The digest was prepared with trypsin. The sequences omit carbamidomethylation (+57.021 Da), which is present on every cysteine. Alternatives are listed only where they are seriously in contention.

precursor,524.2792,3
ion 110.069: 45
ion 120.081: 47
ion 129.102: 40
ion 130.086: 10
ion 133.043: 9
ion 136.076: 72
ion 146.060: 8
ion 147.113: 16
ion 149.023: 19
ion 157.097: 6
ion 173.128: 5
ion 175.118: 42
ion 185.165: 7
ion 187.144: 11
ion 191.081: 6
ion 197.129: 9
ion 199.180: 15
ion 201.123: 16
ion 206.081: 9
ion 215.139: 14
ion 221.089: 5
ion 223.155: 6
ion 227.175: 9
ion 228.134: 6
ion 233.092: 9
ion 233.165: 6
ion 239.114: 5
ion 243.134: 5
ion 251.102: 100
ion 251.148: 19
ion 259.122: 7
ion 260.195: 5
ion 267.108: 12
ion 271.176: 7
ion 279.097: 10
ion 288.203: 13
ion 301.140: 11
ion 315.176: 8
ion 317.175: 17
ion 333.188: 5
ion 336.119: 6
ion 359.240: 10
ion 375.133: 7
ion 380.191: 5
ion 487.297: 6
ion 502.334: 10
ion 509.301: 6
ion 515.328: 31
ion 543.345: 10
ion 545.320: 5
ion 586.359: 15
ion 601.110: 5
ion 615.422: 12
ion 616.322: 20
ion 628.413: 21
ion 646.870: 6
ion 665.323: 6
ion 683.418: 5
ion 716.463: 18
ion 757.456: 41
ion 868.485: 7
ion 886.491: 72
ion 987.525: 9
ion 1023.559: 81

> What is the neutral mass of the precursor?
1569.816 Da, obtained as 3 × (m/z − 1.00728).

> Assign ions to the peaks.
251.102 = a2 | 1023.559 = y9 | 886.491 = y8 | 136.076 = Imm-Y | 110.069 = Imm-H | 175.118 = y1 | 757.456 = y7 | 129.102 = internal GV-CO | 515.328 = y5 | 628.413 = y6 | 251.148 = internal LH | 215.139 = internal EL-CO | 288.203 = y2 | 267.108 = internal HE | 279.097 = b2 | 359.240 = y3 | 868.485 = y8-H2O | 271.176 = y2-NH3 | 223.155 = internal LH-CO | 646.870 = y12(2+) | 336.119 = b3 | 228.134 = internal GVA | 157.097 = internal GV | 239.114 = internal HE-CO | 380.191 = internal LHE | 243.134 = internal EL

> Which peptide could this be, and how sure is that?
1. DYGVLHEELGVALR: 0.99

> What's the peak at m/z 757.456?
You are looking at y7 at m/z 757.456, which corresponds to the last 7 residues (ELGVALR), charge 1+.

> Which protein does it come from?
Thioredoxin peroxidase (G4LXH7), residues 135 to 148; the same sequence is also encoded elsewhere (other genes: 1).

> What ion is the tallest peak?
It is a2 at m/z 251.102: the first 2 residues (DY), charge 1+, minus CO.

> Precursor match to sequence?
The calculated m/z equals 524.2790; accordingly, the error equals +0.4 ppm.